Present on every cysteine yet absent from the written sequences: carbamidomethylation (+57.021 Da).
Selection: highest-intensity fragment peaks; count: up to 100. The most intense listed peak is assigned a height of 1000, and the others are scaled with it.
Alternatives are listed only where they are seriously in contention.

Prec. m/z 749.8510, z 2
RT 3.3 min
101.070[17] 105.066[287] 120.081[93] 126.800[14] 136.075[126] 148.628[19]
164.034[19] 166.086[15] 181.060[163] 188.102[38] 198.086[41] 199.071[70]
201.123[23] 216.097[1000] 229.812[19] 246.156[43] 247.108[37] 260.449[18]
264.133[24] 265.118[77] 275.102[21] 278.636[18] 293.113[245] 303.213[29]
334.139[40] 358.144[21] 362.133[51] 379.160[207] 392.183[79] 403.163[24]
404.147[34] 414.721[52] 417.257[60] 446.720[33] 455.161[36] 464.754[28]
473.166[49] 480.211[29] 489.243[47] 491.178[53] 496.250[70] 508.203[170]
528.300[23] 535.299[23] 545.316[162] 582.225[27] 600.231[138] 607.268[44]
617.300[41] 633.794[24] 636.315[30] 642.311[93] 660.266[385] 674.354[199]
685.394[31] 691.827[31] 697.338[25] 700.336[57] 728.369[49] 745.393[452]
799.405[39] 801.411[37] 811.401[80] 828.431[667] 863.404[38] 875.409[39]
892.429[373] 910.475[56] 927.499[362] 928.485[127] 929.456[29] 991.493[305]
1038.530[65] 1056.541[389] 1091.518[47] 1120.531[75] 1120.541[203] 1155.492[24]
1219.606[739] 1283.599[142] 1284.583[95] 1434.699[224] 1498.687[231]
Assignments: y2 +RK at 303.213 | y3 +N at 417.257 | y4 +Q at 545.316 | y5 +E at 674.354 | y6 +A at 745.393 | y7 +M[+15.9949] at 892.429 | y7^2 at 446.720 | y8 +V at 991.493 | y8^2 at 496.250 | y9 +E at 1120.541 | y10 +Y at 1283.599 | y10^2 at 642.311 | b2 +SQ at 216.097 | b3 +Y at 379.160 | b4 +E at 508.203 | b5 +V at 607.268 | y6-NH3 at 728.369 | y7-CH4SO at 828.431 | y7-NH3 at 875.409 | y7-CH4SO^2 at 414.721 | y8-CH4SO at 927.499 | y9-CH4SO at 1056.541 | y10-CH4SO at 1219.606 | y10-NH3^2 at 633.794 | y11-H2O^2 at 697.338 | b2-H2O at 198.086 | b2-NH3 at 199.071 | b3-NH3 at 362.133 | b4-NH3 at 491.178 | a2 at 188.102 | a4 at 480.211 | p at 1498.687 | int VM[+15.9949] at 247.108 | int YE-CO at 265.118 | int YE-H2O at 275.102 | int YE at 293.113 | int YEV at 392.183 | Q immonium at 101.070 | Y immonium at 136.075
ID: SQYEVM[+15.9949]AEQNRK [very high]
Molecular formula: C61H99N19O23S
Precursor mass error: -0.5 ppm
Bond coverage: 9 of 11
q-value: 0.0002
Residues whose order the peaks leave open: S1-Q2, R11-K12

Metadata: The digest was prepared with trypsin. Analysis was carried out on Orbitrap Fusion Lumos.